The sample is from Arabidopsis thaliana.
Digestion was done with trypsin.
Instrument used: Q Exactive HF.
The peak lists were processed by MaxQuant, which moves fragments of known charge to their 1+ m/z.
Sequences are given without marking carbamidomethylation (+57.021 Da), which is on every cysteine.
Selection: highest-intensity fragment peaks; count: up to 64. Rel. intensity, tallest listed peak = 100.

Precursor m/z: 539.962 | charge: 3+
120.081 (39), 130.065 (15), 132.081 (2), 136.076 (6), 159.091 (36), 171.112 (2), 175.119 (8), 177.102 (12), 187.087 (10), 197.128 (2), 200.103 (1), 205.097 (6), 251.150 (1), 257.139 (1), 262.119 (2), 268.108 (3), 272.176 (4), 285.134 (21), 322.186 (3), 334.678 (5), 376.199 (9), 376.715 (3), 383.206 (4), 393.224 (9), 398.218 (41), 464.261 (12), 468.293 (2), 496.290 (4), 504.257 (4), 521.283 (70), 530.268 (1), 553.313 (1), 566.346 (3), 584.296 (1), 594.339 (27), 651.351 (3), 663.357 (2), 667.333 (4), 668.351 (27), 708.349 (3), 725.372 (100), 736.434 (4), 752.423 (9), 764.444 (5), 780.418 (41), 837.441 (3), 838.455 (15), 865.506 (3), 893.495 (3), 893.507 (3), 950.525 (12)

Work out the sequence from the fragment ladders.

Precursor neutral mass is 1616.864 Da (m/z 539.962, charge state 3+).

Start at 19.018 (water plus a proton) and follow the y series from the C-terminus:
y1 175.119: +156.101 = R
y2 322.186: +147.067 = F
y3 393.224: +71.038 = A
y4 464.261: +71.037 = A
y5 521.283: +57.022 = G
y6 668.351: +147.068 = F
y7 725.372: +57.021 = G
y8 838.455: +113.083 = L/I
Final y -> MH+: 779.42 = a stretch of undetermined residues

b ladder, starting at 1.007 for a proton, read from the N-terminus:
b2 285.134: +284.127 = perhaps F + H (order unknown)
b3 398.218: +113.084 = L/I
b5 594.339: +196.121 = perhaps P + V (order unknown)
b6 780.418: +186.079 = W
b7 893.507: +113.089 = L/I
b8 950.525: +57.018 = G

What the steps support is [gap 284.127]L[gap 196.121]WLGFGAAFR; they leave the rest open. L stands for leucine or isoleucine, which have the same mass.

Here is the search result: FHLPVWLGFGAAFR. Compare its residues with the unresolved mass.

- FH: calculated 284.127, observed 284.127
- PV: calculated 196.121, observed 196.121
The whole peptide comes to 1616.862 Da, against 1616.864 measured.

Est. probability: 99%
Fragment matches: [(120.081, "Imm-F"), (159.091, "Imm-W"), (171.112, "LG internal"), (175.119, "y1"), (177.102, "GF-CO internal"), (197.128, "PV internal"), (200.103, "GAA internal"), (205.097, "GF internal"), (251.150, "HL internal"), (257.139, "a2"), (262.119, "GFG internal"), (285.134, "b2"), (322.186, "y2"), (334.678, "y6++"), (376.199, "y3-NH3"), (383.206, "PVW internal"), (393.224, "y3"), (398.218, "b3"), (464.261, "y4"), (496.290, "LPVW internal"), (504.257, "y5-NH3"), (521.283, "y5"), (553.313, "PVWLG internal"), (566.346, "a5"), (594.339, "b5"), (668.351, "y6"), (708.349, "y7-NH3"), (725.372, "y7"), (752.423, "a6"), (780.418, "b6"), (838.455, "y8"), (865.506, "a7"), (893.507, "b7"), (950.525, "b8")]